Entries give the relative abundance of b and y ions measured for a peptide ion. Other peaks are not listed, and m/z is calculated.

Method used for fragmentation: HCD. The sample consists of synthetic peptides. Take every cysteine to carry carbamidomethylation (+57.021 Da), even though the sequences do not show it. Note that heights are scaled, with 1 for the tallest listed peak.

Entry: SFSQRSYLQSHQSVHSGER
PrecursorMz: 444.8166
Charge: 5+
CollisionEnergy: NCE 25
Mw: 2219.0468
masses: [441.214,448.215,562.266,235.108,518.750,293.141,585.274,626.295,361.183,375.179,450.220,662.656,455.560,633.645,682.837,899.433]
heights: [1.00,0.91,0.82,0.45,0.45,0.27,0.27,0.27,0.18,0.18,0.18,0.18,0.09,0.09,0.09,0.09]
annotation: ["b11^3+","y4","y10^2+","b2","y9^2+","y5^2+","y5","y11^2+","y3","y10^3+","y8^2+","y17^3+","y12^3+","y16^3+","y12^2+","y8"]

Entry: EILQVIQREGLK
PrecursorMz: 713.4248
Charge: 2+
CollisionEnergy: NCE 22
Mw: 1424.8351
masses: [592.362,1279.737,317.218,1109.631,730.421,147.113,843.505,942.573,648.904,583.345,243.134,602.362,1070.632,535.819,484.277,1166.653]
heights: [1.00,0.63,0.55,0.50,0.48,0.45,0.45,0.40,0.39,0.37,0.32,0.32,0.32,0.19,0.17,0.12]
annotation: ["y10^2+","b11","y3","b9","y6","y1","y7","y8","y11^2+","b5","b2","y5","y9","y9^2+","b4","b10"]

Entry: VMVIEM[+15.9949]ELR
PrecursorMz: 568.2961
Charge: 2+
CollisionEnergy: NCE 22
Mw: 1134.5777
masses: [905.476,231.116,806.408,693.324,330.185,453.242,518.762,564.281,443.269,175.119,1036.517,288.203,403.707,417.246,572.311,961.473,848.389,719.347]
heights: [1.00,0.77,0.71,0.45,0.41,0.40,0.15,0.13,0.10,0.07,0.06,0.05,0.04,0.04,0.04,0.04,0.03,0.01]
annotation: ["y7","b2","y6","y5","b3","y7^2+","y8^2+","y4","b4","y1","y8","y2","y6^2+","y3","b5","b8","b7","b6"]

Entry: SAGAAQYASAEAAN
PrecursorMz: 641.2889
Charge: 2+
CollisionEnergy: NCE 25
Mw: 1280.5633
masses: [133.061,204.098,1007.443,1078.480,720.331,486.231,275.135,1149.517,562.247,649.294,633.284,287.135,358.172,878.400,404.178,796.347,807.363,159.076,216.098,475.215,924.406]
heights: [1.00,0.41,0.31,0.25,0.18,0.15,0.14,0.14,0.13,0.13,0.10,0.09,0.09,0.09,0.07,0.07,0.06,0.05,0.05,0.05,0.02]
annotation: ["y1","y2","b11","b12","b8","b6","y3","b13","y6","b7","y7","b4","b5","b10","y4","y8","b9","b2","b3","y5","y9"]

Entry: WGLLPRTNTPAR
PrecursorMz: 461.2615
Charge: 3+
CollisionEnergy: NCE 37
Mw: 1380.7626
masses: [598.349,456.754,175.119,569.838,513.296,659.347,244.108,343.209,558.299,444.257,357.192,408.228]
heights: [1.00,0.37,0.28,0.22,0.21,0.11,0.08,0.08,0.04,0.03,0.02,0.02]
annotation: ["y11^2+","y8^2+","y1","y10^2+","y9^2+","y6","b2","y3","y5","y4","b3","y7^2+"]

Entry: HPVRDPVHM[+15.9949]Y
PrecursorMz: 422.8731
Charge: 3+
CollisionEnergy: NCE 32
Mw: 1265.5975
masses: [401.222,801.437,469.751,303.161,329.117,565.277,182.081,466.175,605.315,235.119,334.187,351.688,662.297,702.368,490.288,245.648,543.269]
heights: [1.00,0.69,0.37,0.26,0.20,0.18,0.16,0.12,0.12,0.11,0.10,0.09,0.05,0.04,0.03,0.02,0.02]
annotation: ["b7^2+","b7","b8^2+","b5^2+","y2","y9^2+","y1","y3","b5","b2","b3","b6^2+","y5","b6","b4","b4^2+","b9^2+"]

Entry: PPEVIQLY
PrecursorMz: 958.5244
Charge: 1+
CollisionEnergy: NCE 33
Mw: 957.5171
masses: [423.224,536.308,664.366,324.155,777.451,195.113,861.472,182.081,295.165]
heights: [1.00,0.61,0.50,0.46,0.23,0.09,0.04,0.03,0.03]
annotation: ["y3","y4","b6","b3","b7","b2","y7","y1","y2"]

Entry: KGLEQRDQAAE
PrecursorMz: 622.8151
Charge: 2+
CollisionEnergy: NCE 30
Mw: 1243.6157
masses: [549.289,1116.528,513.770,478.251,817.380,946.422,827.437,148.060,219.098,1059.506,414.222,418.193,428.250,186.124,299.208,689.321,1026.533]
heights: [1.00,0.70,0.60,0.25,0.25,0.25,0.20,0.15,0.15,0.15,0.10,0.10,0.10,0.05,0.05,0.05,0.05]
annotation: ["b10^2+","y10","b9^2+","b8^2+","y7","y8","b7","y1","y2","y9","b7^2+","y4","b4","b2","b3","y6","b9"]

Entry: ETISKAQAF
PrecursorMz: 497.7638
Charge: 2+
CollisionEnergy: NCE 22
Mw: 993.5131
masses: [166.086,651.346,237.123,764.430,231.098,564.314,382.719,326.177,829.441,415.224,758.404,436.219,365.182,344.182,433.243,630.346,865.478,431.214]
heights: [1.00,0.98,0.66,0.59,0.28,0.23,0.21,0.17,0.17,0.12,0.12,0.06,0.05,0.03,0.03,0.03,0.03,0.02]
annotation: ["y1","y6","y2","y7","b2","y5","y7^2+","y6^2+","b8","b8^2+","b7","y4","y3","b3","y8^2+","b6","y8","b4"]

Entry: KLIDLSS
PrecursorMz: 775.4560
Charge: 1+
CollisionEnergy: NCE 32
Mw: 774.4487
masses: [470.297,583.381,355.270,670.413,242.186,193.082,534.277,306.166,421.193]
heights: [1.00,0.91,0.90,0.49,0.19,0.11,0.11,0.07,0.05]
annotation: ["b4","b5","b3","b6","b2","y2","y5","y3","y4"]

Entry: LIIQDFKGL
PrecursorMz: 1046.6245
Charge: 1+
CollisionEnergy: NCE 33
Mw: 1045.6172
masses: [227.175,317.218,583.345,464.287,579.314,340.259,820.456,915.530,468.318,707.372]
heights: [1.00,0.51,0.31,0.27,0.25,0.19,0.18,0.17,0.15,0.12]
annotation: ["b2","y3","b5","y4","y5","b3","y7","b8","b4","y6"]

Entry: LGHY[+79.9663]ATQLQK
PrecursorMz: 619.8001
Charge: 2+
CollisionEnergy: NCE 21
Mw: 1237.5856
masses: [534.747,563.258,931.428,964.429,308.172,1092.487,147.113,546.747,688.399,275.171,551.201,617.362,851.345,388.255,622.238,516.314,723.286,482.718,426.176]
heights: [1.00,0.28,0.14,0.12,0.11,0.11,0.10,0.09,0.09,0.07,0.07,0.06,0.06,0.05,0.05,0.03,0.03,0.02,0.01]
annotation: ["y8^2+","y9^2+","y7","b8","b3","b9","y1","b9^2+","y6","y2","b4","y5","b7","y3","b5","y4","b6","b8^2+","b7^2+"]